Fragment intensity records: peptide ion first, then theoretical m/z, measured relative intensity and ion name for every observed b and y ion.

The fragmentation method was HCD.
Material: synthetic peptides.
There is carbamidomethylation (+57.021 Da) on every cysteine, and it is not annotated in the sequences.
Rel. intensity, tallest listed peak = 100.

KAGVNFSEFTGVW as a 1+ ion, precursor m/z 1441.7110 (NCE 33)
BEGIN PEAKS
• 200.139 [13] <b2>
• 205.097 [18] <y1>
• 257.161 [19] <b3>
• 304.166 [5] <y2>
• 356.229 [63] <b4>
• 361.187 [12] <y3>
• 462.235 [14] <y4>
• 470.272 [55] <b5>
• 617.341 [97] <b6>
• 704.373 [54] <b7>
• 825.378 [7] <y7>
• 833.415 [100] <b8>
• 980.484 [64] <b9>
• 1081.531 [34] <b10>
• 1138.553 [27] <b11>
• 1237.621 [38] <b12>
END PEAKS

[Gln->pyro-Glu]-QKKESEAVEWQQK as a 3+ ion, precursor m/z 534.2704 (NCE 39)
BEGIN PEAKS
• 147.113 [28] <y1>
• 240.134 [67] <b2>
• 275.171 [66] <y2>
• 292.656 [7] <b5++>
• 295.158 [3] <y4++>
• 357.177 [11] <b6++>
• 368.229 [15] <b3>
• 392.695 [25] <b7++>
• 403.230 [29] <y3>
• 442.230 [5] <b8++>
• 497.272 [36] <b4>
• 584.304 [20] <b5>
• 589.309 [92] <y4>
• 713.346 [24] <b6>
• 718.352 [100] <y5>
• 784.384 [84] <b7>
• 817.420 [26] <y6>
• 883.452 [13] <b8>
• 888.457 [8] <y7>
• 1012.495 [8] <b9>
END PEAKS

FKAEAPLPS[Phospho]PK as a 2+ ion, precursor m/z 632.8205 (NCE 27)
BEGIN PEAKS
• 147.113 [21] <y1>
• 244.166 [18] <y2>
• 276.171 [59] <b2>
• 347.208 [14] <b3>
• 476.250 [9] <b4>
• 508.217 [33] <y4>
• 547.287 [23] <b5>
• 559.286 [20] <y10++>
• 718.354 [41] <y6>
• 757.424 [19] <b7>
• 789.391 [23] <y7>
• 918.433 [13] <y8>
• 989.470 [100] <y9>
END PEAKS